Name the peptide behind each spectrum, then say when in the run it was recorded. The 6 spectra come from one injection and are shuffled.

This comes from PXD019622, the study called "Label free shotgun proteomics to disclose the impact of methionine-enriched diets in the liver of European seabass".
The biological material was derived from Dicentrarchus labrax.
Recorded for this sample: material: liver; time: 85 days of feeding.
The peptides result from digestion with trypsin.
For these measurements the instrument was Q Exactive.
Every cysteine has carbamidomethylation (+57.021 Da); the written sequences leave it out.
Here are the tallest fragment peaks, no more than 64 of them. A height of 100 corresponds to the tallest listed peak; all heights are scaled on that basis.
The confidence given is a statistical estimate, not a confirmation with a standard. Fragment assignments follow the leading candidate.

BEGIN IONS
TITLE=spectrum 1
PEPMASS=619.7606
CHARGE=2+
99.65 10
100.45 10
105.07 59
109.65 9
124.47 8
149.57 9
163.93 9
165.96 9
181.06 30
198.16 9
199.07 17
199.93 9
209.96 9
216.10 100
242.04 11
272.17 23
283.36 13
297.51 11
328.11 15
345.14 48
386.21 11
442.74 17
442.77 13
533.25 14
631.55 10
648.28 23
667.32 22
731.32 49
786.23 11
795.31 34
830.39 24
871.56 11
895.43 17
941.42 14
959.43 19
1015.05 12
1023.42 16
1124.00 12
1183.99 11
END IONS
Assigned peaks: b2 216.10; y6-64 731.32; b3 345.14; y6 795.31; y7-64 830.39; y2 272.17; y5 648.28; y8-64 959.43; b2-17 199.07; y8 1023.42; b3-17 328.11; y4 533.25; y3 386.21
Candidate: SQEVM[+15.9949]DM[+15.9949]NPR
Chance of being right: 0.99
Recorded at 20.7 min

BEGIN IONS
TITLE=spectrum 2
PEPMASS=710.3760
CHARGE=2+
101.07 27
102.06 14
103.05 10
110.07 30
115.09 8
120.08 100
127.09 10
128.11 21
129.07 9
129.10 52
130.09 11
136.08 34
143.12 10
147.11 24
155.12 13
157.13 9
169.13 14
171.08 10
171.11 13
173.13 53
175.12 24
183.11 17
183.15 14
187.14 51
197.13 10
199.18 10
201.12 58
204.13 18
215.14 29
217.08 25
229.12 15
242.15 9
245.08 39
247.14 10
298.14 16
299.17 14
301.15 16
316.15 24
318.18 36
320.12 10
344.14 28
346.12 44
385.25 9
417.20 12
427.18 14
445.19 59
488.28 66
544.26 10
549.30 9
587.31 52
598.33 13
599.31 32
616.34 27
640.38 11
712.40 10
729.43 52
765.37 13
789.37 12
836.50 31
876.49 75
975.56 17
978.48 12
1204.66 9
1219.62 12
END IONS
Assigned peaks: imm. F 120.08; y8 876.49; y5 488.28; b4 445.19; b2 201.12; a2 173.13; y7 729.43; y1-18 129.10; internal-TDE 346.12; internal-DE 245.08; y3 318.18; y6-17 599.31; internal-DEV 344.14; imm. Q 101.07; y6 616.34; internal-TD 217.08; y1 147.11; b3 316.15; y2 204.13; y9 975.56; b2-18 183.11; y3-17 301.15; b3-18 298.14; internal-EV 229.12; imm. E 102.06; internal-LQG 299.17; b4-18 427.18; internal-GL 171.11; a4 417.20; y11 1219.62; y1-17 130.09; y7-17 712.40; b5 544.26; internal-GL-28 143.12; internal-VF 247.14; internal-LQ 242.15
Candidate: VTDEVFLQGLNGK
Chance of being right: 0.99
Recorded at 91.1 min

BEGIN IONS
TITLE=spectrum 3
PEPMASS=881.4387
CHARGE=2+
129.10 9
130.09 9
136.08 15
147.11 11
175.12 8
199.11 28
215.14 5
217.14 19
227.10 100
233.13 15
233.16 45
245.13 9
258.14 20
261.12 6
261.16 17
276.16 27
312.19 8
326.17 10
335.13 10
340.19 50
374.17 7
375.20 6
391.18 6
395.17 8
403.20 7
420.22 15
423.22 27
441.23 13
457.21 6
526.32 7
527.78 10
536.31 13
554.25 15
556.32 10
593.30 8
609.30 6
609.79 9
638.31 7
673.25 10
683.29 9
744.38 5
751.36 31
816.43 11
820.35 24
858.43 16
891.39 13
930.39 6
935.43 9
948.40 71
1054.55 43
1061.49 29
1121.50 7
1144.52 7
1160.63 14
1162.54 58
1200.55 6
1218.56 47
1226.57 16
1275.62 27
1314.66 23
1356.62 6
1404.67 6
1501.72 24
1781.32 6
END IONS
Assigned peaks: internal-PE 227.10; y8 948.40; y10 1162.54; internal-LPE 340.19; a2 233.16; y13^2+ 751.36; y9 1061.49; internal-PE-28 199.11; y11 1275.62; y2 276.16; y6 820.35; y13 1501.72; y2-18 258.14; b2 261.16; y4 554.25; imm. Y 136.08; y7 891.39; internal-PEIT 441.23; y1 147.11; y1-18 129.10; y1-17 130.09; y5 683.29; internal-GAHE 395.17; y11^2+ 638.31; y10-18 1144.52; y8-18 930.39; y3 391.18; y12 1404.67; internal-IT 215.14
Candidate: FLPEITIGAHEYDEK
Chance of being right: 0.99
Recorded at 84.6 min

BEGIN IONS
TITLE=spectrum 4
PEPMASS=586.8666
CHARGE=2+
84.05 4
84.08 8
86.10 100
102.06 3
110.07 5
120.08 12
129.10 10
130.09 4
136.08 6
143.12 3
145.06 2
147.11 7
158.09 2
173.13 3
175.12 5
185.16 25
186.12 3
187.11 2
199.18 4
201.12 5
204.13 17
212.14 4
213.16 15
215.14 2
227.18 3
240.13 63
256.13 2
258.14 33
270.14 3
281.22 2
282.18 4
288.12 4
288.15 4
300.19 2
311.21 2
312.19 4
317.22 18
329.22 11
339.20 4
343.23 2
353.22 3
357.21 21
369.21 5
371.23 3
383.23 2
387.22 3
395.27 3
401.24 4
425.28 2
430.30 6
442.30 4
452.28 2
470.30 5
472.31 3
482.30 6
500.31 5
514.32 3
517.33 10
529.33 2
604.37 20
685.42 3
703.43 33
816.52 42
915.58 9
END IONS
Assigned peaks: imm. L/I 86.10; b3-18 240.13; y8 816.52; b3 258.14; y7 703.43; internal-LV-28 185.16; b4 357.21; y6 604.37; y3 317.22; y2 204.13; internal-LV 213.16; a4 329.22; y5 517.33; y1-18 129.10; y9 915.58; imm. K-17 84.08; y1 147.11; y4 430.30; internal-SL 201.12; b5 470.30; y5-17 500.31; internal-SSL 288.15; b4-18 339.20; a5 442.30; internal-LL-28 199.18; internal-SSLL 401.24; y1-17 130.09; internal-LL 227.18; internal-SSL-18 270.14; y2-18 186.12; y7-18 685.42; internal-IVSS 387.22; internal-SL-28 173.13; internal-SLLG 371.23; y2-17 187.11; b2 145.06; y3-17 300.19; b5-18 452.28
Candidate: GSLVIVSSLLGK
Chance of being right: 0.99
Recorded at 115.1 min

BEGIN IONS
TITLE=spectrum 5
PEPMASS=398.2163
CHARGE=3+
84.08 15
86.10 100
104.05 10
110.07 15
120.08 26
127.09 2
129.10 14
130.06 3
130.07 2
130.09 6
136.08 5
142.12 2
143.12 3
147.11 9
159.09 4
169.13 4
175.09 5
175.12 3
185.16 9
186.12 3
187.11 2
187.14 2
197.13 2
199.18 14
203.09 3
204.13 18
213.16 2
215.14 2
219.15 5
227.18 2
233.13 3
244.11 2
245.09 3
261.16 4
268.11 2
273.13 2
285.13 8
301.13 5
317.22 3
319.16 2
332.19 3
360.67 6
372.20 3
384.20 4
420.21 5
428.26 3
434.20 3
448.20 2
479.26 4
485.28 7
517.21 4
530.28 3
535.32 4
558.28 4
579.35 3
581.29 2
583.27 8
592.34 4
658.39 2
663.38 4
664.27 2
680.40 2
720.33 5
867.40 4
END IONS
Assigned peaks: imm. L/I 86.10; imm. F 120.08; y2 204.13; imm. H 110.07; imm. K-17 84.08; y1-18 129.10; a2 199.18; internal-IV-28 185.16; y1 147.11; internal-FH 285.13; y5 583.27; y6^2+ 360.67; y1-17 130.09; imm. Y 136.08; internal-HY 301.13; y6 720.33; y4 420.21; internal-VFH 384.20; internal-HYTD 517.21; y7 867.40; y7^2+ 434.20; y2-18 186.12; internal-IV 213.16; internal-FHY 448.20; y3 319.16; b2 227.18; internal-HY-28 273.13; y2-17 187.11
Candidate: IIVFHYTDGK
Chance of being right: 0.99
Apparently also in the isolation window: RTNWFGPVGR [z=3] - y1 175.12; b3 372.20; y4 428.26; y5 485.28; b4 558.28
Recorded at 51.8 min

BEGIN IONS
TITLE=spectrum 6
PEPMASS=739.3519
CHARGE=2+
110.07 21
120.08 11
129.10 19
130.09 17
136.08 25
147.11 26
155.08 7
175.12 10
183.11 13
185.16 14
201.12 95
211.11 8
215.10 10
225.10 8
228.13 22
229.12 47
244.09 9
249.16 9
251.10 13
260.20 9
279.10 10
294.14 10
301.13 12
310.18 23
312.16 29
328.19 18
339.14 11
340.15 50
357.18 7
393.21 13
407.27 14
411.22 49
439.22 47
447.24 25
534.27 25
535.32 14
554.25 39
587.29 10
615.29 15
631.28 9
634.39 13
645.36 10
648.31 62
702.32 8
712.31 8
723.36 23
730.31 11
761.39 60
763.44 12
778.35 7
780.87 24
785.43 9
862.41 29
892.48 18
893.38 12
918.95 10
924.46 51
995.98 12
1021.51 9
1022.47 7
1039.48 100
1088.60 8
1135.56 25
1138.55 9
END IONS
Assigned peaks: y8 1039.48; internal-DL-28 201.12; y5 648.31; y6 761.39; y7 924.46; b3 340.15; a4 411.22; internal-DL 229.12; b4 439.22; b5 554.25; a3 312.16; y1 147.11; y3 447.24; y4 534.27; imm. Y 136.08; y2 310.18; internal-IN 228.13; imm. H 110.07; y1-18 129.10; internal-DLV 328.19; y1-17 130.09; internal-DY-28 251.10; internal-HY 301.13; internal-NSH 339.14; internal-DY 279.10; internal-VD 215.10; y9 1138.55; y5-17 631.28; internal-SH 225.10; y8-17 1022.47
Candidate: [-17.0265]-QDLVDYINSHYK
Chance of being right: 0.99
Recorded at 117.1 min